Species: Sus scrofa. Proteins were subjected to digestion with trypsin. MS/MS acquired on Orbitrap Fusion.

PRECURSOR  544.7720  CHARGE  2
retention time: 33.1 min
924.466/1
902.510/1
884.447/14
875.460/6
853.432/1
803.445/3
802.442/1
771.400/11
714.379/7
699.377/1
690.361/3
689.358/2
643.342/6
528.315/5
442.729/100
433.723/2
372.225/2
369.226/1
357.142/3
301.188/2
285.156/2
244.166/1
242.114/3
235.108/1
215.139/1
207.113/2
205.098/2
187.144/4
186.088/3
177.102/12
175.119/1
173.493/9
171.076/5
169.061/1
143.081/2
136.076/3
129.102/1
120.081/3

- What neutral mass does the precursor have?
  Evaluating 2 × (m/z − 1.00728) gives 1087.529 Da.

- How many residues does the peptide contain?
  12 amino acid residues.

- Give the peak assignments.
  244.166: y2 +PK, 301.188: y3 +G, 372.225: y4 +A, 528.315: y6 +GV, 643.342: y7 +D, 714.379: y8 +A, 771.400: y9 +G, 884.447: y10 +P[Oxidation], 442.729: y10^2+, 205.098: b2 +GF, 129.102: y1-H2O, 433.723: y10-H2O^2+, 177.102: a2, 143.081: P[Oxidation]G-CO internal, 171.076: P[Oxidation]G internal, 242.114: P[Oxidation]GA internal, 285.156: GVAG internal, 357.142: P[Oxidation]GAD internal, 120.081: imm F

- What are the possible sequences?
    GFP[Oxidation]GADGVAGPK | 0.90

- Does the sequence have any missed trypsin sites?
  There are none.

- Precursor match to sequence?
  A theoretical m/z of 544.7722 puts the error at -0.3 ppm.

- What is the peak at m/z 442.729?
  The signal at m/z 442.729 is annotated y10^2+: the last 10 residues (PGADGVAGPK), charge 2+.

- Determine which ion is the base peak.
  m/z 442.729 is y10^2+: the last 10 residues (PGADGVAGPK), charge 2+.